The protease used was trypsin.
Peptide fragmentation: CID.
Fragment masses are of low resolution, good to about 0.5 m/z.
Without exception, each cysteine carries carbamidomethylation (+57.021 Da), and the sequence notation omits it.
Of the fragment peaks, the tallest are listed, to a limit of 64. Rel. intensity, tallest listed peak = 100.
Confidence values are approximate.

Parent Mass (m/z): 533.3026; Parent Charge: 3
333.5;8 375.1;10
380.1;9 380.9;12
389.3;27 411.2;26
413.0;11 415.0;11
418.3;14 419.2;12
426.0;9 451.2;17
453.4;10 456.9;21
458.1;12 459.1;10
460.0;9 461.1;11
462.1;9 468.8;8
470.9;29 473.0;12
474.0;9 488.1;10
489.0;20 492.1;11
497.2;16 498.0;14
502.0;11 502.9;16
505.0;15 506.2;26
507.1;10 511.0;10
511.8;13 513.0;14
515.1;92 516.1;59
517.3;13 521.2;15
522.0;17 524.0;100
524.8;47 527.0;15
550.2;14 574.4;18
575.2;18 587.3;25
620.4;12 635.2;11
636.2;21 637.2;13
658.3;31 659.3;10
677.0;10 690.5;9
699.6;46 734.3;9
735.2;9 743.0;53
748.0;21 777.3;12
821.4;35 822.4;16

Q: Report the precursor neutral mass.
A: It is 1596.886 Da, since (m/z − 1.00728) × 3 gives that value.

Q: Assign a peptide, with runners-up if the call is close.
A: LSLHPTQYAEVLVK - 0.99

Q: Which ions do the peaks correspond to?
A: y4+ at 458.1, y5+ at 587.3, y6+ at 658.3, y7+ at 821.4, y7++ at 411.2, y10++ at 574.4, y12++ at 699.6, y13++ at 743.0, b4+ at 451.2, b7+ at 777.3, b7++ at 389.3, b8++ at 470.9, b9++ at 506.2, b11++ at 620.4, b12++ at 677.0, y6+ M+1 at 659.3, y7+ M+1 at 822.4

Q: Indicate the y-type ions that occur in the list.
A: y4, y5, y6, y7, y10, y12 and y13.

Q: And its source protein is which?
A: Phosphoenolpyruvate carboxykinase (ATP) (pckA, Q8X733), residues 414 to 427.

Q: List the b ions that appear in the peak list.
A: b4, b7, b8, b9, b11 and b12.